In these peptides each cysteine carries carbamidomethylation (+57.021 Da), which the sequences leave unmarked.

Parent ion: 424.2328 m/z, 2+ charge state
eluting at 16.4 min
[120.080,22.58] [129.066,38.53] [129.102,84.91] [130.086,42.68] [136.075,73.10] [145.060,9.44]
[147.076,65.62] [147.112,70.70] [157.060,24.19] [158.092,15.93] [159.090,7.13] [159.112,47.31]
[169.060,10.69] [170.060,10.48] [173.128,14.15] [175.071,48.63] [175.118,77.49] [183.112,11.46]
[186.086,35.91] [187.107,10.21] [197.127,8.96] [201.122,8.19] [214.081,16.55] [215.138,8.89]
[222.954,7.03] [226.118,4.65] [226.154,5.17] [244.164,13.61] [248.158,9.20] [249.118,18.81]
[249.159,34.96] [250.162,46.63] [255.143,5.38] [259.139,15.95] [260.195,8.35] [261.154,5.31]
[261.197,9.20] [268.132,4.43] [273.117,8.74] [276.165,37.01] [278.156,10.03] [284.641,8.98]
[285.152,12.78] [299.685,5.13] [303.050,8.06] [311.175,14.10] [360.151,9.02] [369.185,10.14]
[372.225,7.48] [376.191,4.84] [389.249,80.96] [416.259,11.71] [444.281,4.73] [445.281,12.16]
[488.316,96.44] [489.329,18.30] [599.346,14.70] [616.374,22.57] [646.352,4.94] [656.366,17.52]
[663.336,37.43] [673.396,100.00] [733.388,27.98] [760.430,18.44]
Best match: SSGQVLTR
Posterior probability: 99%
Modifications: none
Formula: C34H62N12O13
Explained intensity: 49%
Bonds covered: 7 of 7
Species: Mus musculus
Observed mass: 846.451 Da
Residues whose order the peaks leave open: none
Interpreted peaks:
145.060: internal-SG
147.076: a2
157.060: b2-H2O
158.092: y1-NH3
175.071: b2
175.118: y1
186.086: internal-GQ
197.127: internal-LT-H2O
214.081: b3-H2O
215.138: internal-LT
259.139: y2-NH3
273.117: internal-SGQ
276.165: y2
285.152: internal-GQV
299.685: y5-H2O(2+)
360.151: b4
372.225: y3-NH3
389.249: y3
488.316: y4
599.346: y5-NH3
616.374: y5
656.366: y6-NH3
673.396: y6
760.430: y7

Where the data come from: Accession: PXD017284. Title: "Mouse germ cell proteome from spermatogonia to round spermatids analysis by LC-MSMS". The sample material stems from Mus musculus. Conditions of this sample: material: male germ cells; fraction: fraction 2. The protein sample was treated with trypsin for digestion. For these measurements the instrument was Q Exactive HF and fragmentation was done by HCD.